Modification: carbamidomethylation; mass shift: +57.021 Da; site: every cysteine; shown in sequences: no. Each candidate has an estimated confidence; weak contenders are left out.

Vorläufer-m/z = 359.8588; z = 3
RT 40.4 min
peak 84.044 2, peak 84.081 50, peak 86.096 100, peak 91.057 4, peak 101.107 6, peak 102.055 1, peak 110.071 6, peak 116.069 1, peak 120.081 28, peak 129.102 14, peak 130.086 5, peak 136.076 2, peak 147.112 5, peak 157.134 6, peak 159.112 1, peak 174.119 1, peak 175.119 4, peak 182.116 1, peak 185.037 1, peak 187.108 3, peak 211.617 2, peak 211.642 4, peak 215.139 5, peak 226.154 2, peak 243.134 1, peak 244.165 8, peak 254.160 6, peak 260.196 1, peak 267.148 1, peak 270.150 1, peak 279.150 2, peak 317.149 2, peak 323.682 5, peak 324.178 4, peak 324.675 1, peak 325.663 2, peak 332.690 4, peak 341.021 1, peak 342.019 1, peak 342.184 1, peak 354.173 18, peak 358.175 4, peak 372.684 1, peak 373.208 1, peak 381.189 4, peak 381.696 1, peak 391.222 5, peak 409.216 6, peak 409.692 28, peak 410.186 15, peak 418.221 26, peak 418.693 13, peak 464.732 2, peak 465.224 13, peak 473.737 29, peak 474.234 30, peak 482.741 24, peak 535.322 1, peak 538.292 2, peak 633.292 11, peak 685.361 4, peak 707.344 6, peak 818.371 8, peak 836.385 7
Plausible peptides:
- LKEM[+15.9949]AAAAEK | very strong, 98%
Error: +0.9 ppm | Bonds covered: 4 of 9 | Protein match: Sterile alpha motif domain-containing protein 14 (SAMD14, Q8IZD0) | Organism: Homo sapiens | Neutral mass: 1076.555 Da | Order not fixed by the main ion series: M4-E9
Peak assignments: {"84.044": "imm(E-H2O)", "84.081": "imm(K-NH3)", "86.096": "imm(L/I)", "101.107": "imm(K)", "102.055": "imm(E)", "129.102": "y1-H2O", "130.086": "y1-NH3", "147.112": "y1", "354.173": "y7^2", "409.692": "y8-H2O^2", "410.186": "y8-NH3^2", "418.693": "y8^2", "473.737": "y9-H2O^2", "474.234": "y9-NH3^2", "482.741": "y9^2", "707.344": "y7", "818.371": "y8-H2O", "836.385": "y8"}

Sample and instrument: This sample is of Homo sapiens origin. Sample details: material: aortic valve leaflet; extract: 4 M guanidine hydrochloride extract (core matrisome), deglycosylated. Enzyme used for proteolysis: trypsin. Instrument used: Q Exactive HF. Fragmentation used: HCD.